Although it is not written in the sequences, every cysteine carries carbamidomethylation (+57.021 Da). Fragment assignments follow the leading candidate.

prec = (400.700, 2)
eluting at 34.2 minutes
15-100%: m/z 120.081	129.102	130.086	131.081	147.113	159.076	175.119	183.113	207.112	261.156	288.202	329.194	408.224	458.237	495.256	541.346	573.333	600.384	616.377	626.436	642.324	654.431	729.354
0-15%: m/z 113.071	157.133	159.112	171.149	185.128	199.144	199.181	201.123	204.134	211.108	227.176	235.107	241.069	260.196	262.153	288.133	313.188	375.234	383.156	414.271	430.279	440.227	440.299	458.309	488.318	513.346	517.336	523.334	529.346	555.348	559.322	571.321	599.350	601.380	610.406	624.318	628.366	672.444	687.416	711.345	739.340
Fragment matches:
ion	m/z
y(1) +K	147.113
y(2) +G	204.134
y(3) +G	261.156
y(4) +F	408.224
y(5) +S	495.256
y(6) +F	642.324
y(7) +S	729.354
b(2) +AS	159.076
y(1)-H2O	129.102
y(1)-NH3	130.086
y(6)-H2O	624.318
y(7)-H2O	711.345
b(3)-H2O	288.133
a(2)	131.081
int. SF-CO	207.112
int. SF	235.107
imm F	120.081
Sequence: ASFSFGGK (99%)
Modifications: none
Elemental formula: C37H53N9O11
Backbone bonds with an ion: 7 of 7
Taxon: Homo sapiens

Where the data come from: The sample was prepared from Homo sapiens. Precursor fragmentation: HCD.